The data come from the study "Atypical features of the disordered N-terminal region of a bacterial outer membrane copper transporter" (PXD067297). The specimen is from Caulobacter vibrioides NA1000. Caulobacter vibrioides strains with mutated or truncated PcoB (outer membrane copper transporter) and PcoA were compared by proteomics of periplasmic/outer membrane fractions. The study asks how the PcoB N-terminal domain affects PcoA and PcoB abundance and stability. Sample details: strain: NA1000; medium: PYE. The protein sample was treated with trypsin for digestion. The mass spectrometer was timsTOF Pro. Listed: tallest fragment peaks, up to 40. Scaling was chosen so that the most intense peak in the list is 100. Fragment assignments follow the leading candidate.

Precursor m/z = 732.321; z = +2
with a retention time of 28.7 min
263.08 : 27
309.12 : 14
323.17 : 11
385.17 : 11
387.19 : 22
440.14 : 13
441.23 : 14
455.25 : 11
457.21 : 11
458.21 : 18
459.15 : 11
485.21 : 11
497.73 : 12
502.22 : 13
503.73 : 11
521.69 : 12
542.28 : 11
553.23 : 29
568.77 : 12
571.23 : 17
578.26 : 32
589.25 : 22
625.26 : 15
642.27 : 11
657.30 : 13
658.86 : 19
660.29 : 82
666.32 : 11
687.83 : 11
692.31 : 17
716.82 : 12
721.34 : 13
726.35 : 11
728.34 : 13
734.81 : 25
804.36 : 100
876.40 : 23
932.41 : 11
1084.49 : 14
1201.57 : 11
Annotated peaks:
263.08  y2
578.26  y5
804.36  y7
387.19  b4
589.25  b6
660.29  b7
1201.57  b12
571.23  b6-H2O
642.27  b7-H2O
441.23  int(PETL)
542.28  int(PETLT)
657.30  int(PETLTD)
Proposed peptides: {"SDIASDAPETLTDE": "40%", "SDLASDAPETLTDE": "40%"}
Precursor neutral mass: 1462.627 Da